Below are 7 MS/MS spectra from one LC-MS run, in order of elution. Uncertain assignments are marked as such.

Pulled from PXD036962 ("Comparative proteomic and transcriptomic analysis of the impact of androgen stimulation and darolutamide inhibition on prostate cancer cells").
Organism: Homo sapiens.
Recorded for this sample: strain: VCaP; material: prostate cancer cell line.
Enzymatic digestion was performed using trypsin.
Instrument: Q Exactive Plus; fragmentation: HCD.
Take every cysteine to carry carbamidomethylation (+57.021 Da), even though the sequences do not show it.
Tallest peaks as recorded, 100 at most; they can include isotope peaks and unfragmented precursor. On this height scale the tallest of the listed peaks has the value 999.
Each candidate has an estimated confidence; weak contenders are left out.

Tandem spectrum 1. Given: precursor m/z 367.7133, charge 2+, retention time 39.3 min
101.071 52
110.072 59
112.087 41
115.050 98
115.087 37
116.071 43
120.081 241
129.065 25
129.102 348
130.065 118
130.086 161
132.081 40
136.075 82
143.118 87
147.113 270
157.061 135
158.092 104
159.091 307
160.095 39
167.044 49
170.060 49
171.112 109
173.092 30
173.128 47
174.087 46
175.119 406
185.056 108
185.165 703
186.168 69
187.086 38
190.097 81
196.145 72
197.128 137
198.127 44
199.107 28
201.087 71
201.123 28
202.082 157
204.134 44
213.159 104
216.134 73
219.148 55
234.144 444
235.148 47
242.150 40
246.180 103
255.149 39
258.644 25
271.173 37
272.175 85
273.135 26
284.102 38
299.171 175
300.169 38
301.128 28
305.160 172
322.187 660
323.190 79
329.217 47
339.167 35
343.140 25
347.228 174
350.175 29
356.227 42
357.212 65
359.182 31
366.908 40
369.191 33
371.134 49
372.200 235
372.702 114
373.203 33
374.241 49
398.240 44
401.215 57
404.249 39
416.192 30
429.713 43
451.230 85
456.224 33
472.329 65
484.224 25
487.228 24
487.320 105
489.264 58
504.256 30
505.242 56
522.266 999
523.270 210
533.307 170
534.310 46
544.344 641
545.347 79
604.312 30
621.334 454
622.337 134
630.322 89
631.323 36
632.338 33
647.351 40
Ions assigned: no assignments
Top hit: no peptide assigned

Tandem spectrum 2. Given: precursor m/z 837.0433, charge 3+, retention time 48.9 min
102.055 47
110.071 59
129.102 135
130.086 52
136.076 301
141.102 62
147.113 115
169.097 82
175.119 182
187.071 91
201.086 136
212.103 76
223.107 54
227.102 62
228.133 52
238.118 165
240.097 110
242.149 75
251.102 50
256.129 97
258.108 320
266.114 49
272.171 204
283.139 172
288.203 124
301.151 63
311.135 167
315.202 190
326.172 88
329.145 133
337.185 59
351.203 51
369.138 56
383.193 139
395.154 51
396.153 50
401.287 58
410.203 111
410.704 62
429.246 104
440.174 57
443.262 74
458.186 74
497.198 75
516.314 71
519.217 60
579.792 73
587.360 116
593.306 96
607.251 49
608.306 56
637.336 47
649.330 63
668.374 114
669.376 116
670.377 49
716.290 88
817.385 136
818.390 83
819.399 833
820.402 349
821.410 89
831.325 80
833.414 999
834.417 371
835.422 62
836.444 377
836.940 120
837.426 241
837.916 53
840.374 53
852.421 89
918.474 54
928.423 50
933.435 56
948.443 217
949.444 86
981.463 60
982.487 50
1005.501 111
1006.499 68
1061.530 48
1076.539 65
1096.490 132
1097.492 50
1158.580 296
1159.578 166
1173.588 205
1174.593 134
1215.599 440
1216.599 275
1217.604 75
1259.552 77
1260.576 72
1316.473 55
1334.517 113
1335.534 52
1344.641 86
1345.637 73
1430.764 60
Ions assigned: no assignments
Top hit: unassigned
A peptide near this m/z would explain some peaks: EGAAEGPLDPSGYNPAK/2 at m/z 836.89, with y1 147.113, b2 187.071, b3 258.108, y3 315.202, b4 329.145, y4 429.246, b5 458.186, y6 649.330, y8 833.414, b9 840.374, y9 948.443, y10 1061.530, y11 1158.580, y12 1215.599, y13 1344.641

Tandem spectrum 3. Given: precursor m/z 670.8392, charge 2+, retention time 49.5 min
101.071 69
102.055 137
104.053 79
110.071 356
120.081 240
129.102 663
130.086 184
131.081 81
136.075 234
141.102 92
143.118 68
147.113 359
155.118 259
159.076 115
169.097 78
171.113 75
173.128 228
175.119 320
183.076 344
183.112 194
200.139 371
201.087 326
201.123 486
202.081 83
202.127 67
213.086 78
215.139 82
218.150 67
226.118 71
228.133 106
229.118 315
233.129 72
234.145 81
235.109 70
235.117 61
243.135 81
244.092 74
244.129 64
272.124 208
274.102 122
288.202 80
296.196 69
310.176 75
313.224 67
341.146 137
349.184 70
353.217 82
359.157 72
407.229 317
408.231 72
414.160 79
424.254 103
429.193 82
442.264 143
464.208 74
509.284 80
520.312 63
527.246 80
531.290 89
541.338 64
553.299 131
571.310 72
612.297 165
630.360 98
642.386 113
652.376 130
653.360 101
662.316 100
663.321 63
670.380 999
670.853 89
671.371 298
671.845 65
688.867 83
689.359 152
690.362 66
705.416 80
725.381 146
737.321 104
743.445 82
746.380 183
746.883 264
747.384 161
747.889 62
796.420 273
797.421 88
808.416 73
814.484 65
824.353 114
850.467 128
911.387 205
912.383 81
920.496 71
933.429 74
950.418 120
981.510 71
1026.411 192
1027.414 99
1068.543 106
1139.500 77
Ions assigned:
147.113 y1 +K
234.145 y2 +S
612.297 y6
725.381 y7 +L
796.420 y8 +A
129.102 y1-H2O
130.086 y1-NH3
213.086 b2-H2O
414.160 b4-H2O
527.246 b5-H2O
102.055 a1
120.081 imm(F)
797.421 y8 isotope
Top hit: ETSNIALGSSFSK
Match confidence: 95%

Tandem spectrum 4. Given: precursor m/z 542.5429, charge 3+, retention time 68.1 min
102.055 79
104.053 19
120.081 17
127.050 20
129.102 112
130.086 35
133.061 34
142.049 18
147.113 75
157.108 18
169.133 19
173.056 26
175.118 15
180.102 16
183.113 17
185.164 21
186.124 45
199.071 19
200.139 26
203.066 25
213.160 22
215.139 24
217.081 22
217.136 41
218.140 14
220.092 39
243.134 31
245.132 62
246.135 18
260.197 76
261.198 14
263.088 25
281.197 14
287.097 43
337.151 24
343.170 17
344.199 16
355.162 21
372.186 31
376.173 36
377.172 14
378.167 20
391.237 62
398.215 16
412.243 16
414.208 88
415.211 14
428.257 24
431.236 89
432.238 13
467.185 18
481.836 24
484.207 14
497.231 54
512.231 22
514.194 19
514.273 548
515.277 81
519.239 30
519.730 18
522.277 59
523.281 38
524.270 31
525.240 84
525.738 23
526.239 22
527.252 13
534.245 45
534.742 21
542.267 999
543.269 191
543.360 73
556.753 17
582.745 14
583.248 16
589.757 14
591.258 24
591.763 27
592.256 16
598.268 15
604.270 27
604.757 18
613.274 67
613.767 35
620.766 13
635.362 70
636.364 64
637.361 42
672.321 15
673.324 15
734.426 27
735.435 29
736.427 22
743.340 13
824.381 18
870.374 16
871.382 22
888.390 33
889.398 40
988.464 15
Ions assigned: no assignments
Top hit: no peptide assigned
A peptide near this m/z would explain some peaks: GKIEEDSEVLMMIK/3 at m/z 541.28, with y1 147.113, b2 186.124, y2 260.197, y3 391.237, y4 522.277, y5 635.362, b6 672.321, y6 734.426, b8 888.390

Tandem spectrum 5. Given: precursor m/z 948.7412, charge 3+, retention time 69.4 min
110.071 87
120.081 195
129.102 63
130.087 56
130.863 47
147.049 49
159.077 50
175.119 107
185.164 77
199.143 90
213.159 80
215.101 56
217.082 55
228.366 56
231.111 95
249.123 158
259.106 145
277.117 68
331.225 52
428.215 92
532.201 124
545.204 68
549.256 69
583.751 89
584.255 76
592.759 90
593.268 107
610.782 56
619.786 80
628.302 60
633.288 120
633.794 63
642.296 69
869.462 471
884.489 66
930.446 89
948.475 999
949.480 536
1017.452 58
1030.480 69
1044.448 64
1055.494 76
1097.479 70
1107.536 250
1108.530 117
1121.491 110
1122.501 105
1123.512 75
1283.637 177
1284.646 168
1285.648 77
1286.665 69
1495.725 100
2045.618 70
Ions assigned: no assignments
Top hit: unknown

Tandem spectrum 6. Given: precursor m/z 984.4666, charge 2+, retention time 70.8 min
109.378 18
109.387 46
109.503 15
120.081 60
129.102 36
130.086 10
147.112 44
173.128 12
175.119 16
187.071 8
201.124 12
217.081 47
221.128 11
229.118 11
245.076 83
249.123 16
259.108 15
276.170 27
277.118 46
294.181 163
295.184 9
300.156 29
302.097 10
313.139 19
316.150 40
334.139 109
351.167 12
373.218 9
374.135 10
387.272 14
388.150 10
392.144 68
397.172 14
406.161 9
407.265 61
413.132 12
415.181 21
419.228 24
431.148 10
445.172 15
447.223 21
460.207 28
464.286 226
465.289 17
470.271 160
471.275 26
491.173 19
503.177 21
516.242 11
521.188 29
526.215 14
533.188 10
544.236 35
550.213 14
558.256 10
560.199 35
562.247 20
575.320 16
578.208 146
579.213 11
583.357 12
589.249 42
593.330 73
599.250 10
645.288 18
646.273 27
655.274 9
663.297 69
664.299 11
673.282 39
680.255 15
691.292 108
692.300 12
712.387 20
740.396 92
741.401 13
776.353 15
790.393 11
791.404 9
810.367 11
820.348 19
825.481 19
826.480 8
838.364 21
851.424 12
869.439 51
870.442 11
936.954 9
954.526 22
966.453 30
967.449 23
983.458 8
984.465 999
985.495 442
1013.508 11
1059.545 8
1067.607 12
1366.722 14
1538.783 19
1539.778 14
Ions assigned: no assignments
Top hit: not identified
A peptide near this m/z would explain some peaks: SEVIGDGNQIEIEIPPTR/2 at m/z 984.01, with y1 175.119, b2 217.081, b3 316.150, y3 373.218, y4 470.271, y5 583.357, y7 825.481, y8 954.526, y9 1067.607, y14 1538.783

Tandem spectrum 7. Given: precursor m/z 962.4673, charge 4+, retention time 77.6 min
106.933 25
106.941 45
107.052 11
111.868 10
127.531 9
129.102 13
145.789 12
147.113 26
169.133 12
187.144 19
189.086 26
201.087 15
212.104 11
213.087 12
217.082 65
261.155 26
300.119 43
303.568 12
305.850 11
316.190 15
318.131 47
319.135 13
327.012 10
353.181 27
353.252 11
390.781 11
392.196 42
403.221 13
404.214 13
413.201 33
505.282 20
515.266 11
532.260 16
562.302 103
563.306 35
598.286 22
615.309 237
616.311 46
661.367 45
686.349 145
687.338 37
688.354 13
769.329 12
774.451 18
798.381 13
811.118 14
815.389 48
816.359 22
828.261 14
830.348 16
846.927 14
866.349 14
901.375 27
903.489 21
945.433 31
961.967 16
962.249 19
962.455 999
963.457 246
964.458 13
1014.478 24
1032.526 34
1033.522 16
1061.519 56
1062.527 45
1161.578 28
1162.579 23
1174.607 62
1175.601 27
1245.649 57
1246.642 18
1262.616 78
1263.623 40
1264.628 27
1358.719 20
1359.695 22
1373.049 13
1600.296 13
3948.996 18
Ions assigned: no assignments
Top hit: no confident match